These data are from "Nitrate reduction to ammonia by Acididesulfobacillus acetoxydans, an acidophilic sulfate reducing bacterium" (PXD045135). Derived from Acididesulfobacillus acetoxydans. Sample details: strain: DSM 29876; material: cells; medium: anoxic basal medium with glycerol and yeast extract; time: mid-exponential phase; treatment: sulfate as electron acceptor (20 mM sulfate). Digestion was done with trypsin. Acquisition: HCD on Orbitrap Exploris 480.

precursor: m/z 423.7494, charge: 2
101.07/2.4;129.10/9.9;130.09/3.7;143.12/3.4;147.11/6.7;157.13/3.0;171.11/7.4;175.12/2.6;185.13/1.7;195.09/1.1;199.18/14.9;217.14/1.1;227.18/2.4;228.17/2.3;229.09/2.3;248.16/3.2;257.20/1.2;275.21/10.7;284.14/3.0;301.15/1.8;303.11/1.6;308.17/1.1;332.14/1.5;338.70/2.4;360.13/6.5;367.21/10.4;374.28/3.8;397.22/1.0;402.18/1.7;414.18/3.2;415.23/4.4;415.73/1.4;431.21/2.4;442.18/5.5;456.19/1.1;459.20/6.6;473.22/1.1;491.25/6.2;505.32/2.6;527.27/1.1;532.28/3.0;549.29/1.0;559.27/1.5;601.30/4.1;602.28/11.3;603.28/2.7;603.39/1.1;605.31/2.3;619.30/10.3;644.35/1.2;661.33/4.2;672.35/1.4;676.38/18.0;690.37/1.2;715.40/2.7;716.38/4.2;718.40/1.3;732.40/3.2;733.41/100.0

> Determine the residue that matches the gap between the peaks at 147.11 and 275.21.
A gap of 128.10 fits lysine (K), residue mass 128.09.

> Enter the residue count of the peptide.
Its length is 8 residues.

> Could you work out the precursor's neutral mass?
Applying (m/z − 1.00728) × 2 yields 845.484 Da.

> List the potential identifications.
IGGNMVKK
Match confidence: 99%

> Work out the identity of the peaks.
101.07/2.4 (?);129.10/9.9 (y1-H2O);130.09/3.7 (y1-NH3);143.12/3.4 (a2);147.11/6.7 (y1);157.13/3.0 (?);171.11/7.4 (b2);175.12/2.6 (?);185.13/1.7 (?);195.09/1.1 (?);199.18/14.9 (?);217.14/1.1 (?);227.18/2.4 (?);228.17/2.3 (internal-VK);229.09/2.3 (internal-GGN);248.16/3.2 (?);257.20/1.2 (y2-H2O);275.21/10.7 (y2);284.14/3.0 (?);301.15/1.8 (?);303.11/1.6 (internal-GNM);308.17/1.1 (?);332.14/1.5 (?);338.70/2.4 (y6²⁺);360.13/6.5 (internal-GGNM);367.21/10.4 (y7²⁺);374.28/3.8 (y3);397.22/1.0 (?);402.18/1.7 (internal-GNMV);414.18/3.2 (?);415.23/4.4 (parent-NH3²⁺);415.73/1.4 (?);431.21/2.4 (?);442.18/5.5 (?);456.19/1.1 (?);459.20/6.6 (?);473.22/1.1 (b5);491.25/6.2 (?);505.32/2.6 (y4);527.27/1.1 (?);532.28/3.0 (?);549.29/1.0 (?);559.27/1.5 (?);601.30/4.1 (?);602.28/11.3 (?);603.28/2.7 (?);603.39/1.1 (?);605.31/2.3 (?);619.30/10.3 (?);644.35/1.2 (?);661.33/4.2 (?);672.35/1.4 (?);676.38/18.0 (y6);690.37/1.2 (?);715.40/2.7 (?);716.38/4.2 (y7-NH3);718.40/1.3 (?);732.40/3.2 (?);733.41/100.0 (y7)